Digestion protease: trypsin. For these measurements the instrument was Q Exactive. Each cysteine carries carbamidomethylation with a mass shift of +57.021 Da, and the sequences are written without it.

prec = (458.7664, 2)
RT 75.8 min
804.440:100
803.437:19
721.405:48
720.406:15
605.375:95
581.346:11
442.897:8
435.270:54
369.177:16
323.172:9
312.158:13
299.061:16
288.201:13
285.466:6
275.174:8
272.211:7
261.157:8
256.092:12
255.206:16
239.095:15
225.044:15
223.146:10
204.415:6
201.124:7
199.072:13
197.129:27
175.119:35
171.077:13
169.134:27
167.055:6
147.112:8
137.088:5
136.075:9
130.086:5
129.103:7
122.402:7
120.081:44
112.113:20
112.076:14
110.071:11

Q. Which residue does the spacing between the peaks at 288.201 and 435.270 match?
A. Gap of 147.069 observed, consistent with residue mass 147.068 for phenylalanine (F).

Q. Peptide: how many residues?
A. Residue count: 8.

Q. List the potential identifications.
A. DVPGLFLR
How sure: probable

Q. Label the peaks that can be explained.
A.
120.081,F immonium
175.119,y1
288.201,y2
312.158,b3
369.177,b4
435.270,y3
605.375,y5

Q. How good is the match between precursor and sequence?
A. From the calculated m/z, 458.7662, an error of +0.5 ppm follows.

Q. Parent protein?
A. Putative dual specificity tyrosine-phosphorylation-regulated kinase 3 homolog (Dyrk3, P83102), residues 146 to 153.

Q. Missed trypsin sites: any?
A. Zero.

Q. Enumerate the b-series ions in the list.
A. b3 and b4.